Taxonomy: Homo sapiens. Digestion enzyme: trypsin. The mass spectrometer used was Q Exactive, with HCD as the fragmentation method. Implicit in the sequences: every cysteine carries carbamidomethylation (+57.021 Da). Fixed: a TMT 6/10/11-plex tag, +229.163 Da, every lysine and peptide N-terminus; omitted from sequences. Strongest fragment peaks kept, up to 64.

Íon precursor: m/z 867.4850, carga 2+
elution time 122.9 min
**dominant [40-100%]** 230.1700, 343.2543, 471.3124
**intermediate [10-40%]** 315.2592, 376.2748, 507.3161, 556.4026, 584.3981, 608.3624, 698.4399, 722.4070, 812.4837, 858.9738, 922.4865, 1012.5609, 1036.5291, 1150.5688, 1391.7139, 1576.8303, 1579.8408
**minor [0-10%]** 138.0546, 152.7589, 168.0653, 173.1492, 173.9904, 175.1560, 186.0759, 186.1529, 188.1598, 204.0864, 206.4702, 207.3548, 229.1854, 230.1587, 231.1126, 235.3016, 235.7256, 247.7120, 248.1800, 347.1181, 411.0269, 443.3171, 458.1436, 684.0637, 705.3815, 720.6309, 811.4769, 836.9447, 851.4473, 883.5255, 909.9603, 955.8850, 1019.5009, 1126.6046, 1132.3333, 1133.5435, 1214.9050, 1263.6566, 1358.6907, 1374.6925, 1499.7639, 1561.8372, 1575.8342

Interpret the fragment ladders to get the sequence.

With a charge of 2+, the precursor at m/z 867.4850 amounts to 1732.955 Da as a neutral molecule.

y ladder as read from the C-terminus, with water plus a proton (19.018) as the base:
y1 376.2748: +357.2570 = K(+229.16)
y2 507.3161: +131.0413 = M
y3 608.3624: +101.0463 = T
y4 722.4070: +114.0446 = N
y5 851.4473: +129.0403 = E
y6 922.4865: +71.0392 = A
y7 1036.5291: +114.0426 = N
y8 1150.5688: +114.0397 = N
y9 1263.6566: +113.0878 = L/I
y10 1391.7139: +128.0573 = Q
From the last y ion to the intact peptide (MH+): 342.25 = L/I with the terminal +229.16

b series read N-terminus first; origin at a proton (1.007):
b1 343.2543: +342.2470 = L/I with the terminal +229.16
b2 471.3124: +128.0581 = Q
b3 584.3981: +113.0857 = L/I
b4 698.4399: +114.0418 = N
b5 812.4837: +114.0438 = N
b6 883.5255: +71.0418 = A
b7 1012.5609: +129.0354 = E
b8 1126.6046: +114.0437 = N
b10 1358.6907: +232.0861 = a gap that may be M + T (this step gives no order)
Difference between MH+ less water and the last b ion: 357.26 = K(+229.16)

Spectrum assigned to IQINNAENTMK (calc. 1732.955 Da). These steps cannot tell L from I.

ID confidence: 0.99
Peak identities: whole tag = 230.1700, a1 = 315.2592, b1 = 343.2543, y1 = 376.2748, a2 = 443.3171, b2 = 471.3124, y2 = 507.3161, a3 = 556.4026, b3 = 584.3981, y3 = 608.3624, b4 = 698.4399, y4-17 = 705.3815, y4 = 722.4070, b5 = 812.4837, y5 = 851.4473, prec-17(2+) = 858.9738, b6 = 883.5255, y6 = 922.4865, b7 = 1012.5609, y7-17 = 1019.5009, y7 = 1036.5291, b8 = 1126.6046, y8-17 = 1133.5435, y8 = 1150.5688, y9 = 1263.6566, b10 = 1358.6907, y10-17 = 1374.6925, y10 = 1391.7139